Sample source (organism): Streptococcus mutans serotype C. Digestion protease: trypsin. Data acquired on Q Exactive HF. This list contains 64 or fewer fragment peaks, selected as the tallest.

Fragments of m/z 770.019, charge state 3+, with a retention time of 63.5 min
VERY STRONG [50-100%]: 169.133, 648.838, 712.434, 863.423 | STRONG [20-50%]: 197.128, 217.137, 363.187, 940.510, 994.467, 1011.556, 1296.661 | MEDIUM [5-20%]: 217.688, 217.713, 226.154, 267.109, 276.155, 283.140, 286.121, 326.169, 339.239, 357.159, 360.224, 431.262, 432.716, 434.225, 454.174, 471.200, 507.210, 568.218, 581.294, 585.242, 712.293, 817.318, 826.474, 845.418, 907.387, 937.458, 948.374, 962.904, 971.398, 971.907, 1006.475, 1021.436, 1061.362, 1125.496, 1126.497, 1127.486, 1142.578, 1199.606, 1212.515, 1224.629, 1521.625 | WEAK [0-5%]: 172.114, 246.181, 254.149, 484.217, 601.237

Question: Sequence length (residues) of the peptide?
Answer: Residue count: 21.

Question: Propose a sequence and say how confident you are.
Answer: LGPVQYEGN[Deamidated]HSMMPGQFASEK
Est. probability: 0.90

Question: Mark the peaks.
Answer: 254.149 = GPV internal, 276.155 = y2, 283.140 = PGQ internal, 286.121 = MPG internal, 363.187 = y3, 434.225 = y4, 581.294 = y5, 845.418 = y8-H2O, 863.423 = y8, 907.387 = y16 2+, 962.904 = y17-NH3 2+, 971.398 = y17 2+, 971.907 = y17 2+ isotope, 994.467 = y9, 1125.496 = y10, 1212.515 = y11, 1521.625 = y14

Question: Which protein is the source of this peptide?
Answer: ATP-dependent zinc metalloprotease FtsH (ftsH, Q8DWM7), residues 545 to 565.

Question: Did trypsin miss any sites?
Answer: No, none.